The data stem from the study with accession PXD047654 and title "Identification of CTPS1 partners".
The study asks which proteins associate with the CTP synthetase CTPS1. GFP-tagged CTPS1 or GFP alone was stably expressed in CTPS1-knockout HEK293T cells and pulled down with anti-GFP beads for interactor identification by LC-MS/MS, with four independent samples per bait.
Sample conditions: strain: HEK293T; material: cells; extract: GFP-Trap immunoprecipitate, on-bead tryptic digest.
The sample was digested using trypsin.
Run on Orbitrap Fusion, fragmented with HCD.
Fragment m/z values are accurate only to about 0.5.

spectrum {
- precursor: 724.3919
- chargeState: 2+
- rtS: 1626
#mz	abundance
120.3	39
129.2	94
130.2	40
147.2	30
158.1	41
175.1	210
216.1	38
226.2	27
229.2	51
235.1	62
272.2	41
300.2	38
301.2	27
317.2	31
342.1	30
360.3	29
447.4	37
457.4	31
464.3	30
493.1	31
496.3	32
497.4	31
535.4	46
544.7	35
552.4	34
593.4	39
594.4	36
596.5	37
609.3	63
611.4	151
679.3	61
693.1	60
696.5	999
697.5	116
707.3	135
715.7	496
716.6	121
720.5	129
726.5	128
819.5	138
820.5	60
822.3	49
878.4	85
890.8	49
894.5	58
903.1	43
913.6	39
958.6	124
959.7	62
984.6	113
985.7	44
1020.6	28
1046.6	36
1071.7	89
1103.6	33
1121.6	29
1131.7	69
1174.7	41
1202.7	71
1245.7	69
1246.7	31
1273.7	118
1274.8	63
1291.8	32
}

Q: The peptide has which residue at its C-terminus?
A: Arginine [R].

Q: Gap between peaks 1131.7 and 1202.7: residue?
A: With a residue mass of 71.0, alanine (A) matches the gap of 71.0.

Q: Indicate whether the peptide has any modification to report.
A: No reportable modification.

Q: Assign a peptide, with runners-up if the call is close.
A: GSSQLRVNAAFAAR
How sure: 0.99

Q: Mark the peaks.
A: 715.7 -> precursor-H2O²⁺, 175.1 -> y1, 611.4 -> b6-H2O, 819.5 -> y8, 720.5 -> y7, 958.6 -> y9-NH3, 1273.7 -> b13, 984.6 -> b10, 1071.7 -> y10-NH3, 1202.7 -> b12, 1131.7 -> b11, 1245.7 -> a13, 1274.8 -> b13 M+1, 959.7 -> y9-NH3 M+1, 820.5 -> y8 M+1, 229.2 -> y2-NH3, 535.4 -> y5, 985.7 -> b10 M+1, 158.1 -> y1-NH3, 1174.7 -> a12, 120.3 -> immonium F, 913.6 -> b9, 300.2 -> y3-NH3, 447.4 -> y4-NH3, 1103.6 -> a11, 317.2 -> y3, 342.1 -> b4-H2O, 464.3 -> y4, 360.3 -> b4

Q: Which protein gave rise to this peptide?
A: Protein KRI1 homolog (KRI1, Q8N9T8), residues 6 to 19.

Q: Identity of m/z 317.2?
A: m/z: 317.2 | Ion: y3 | Description: the last 3 residues (AAR), charge 1+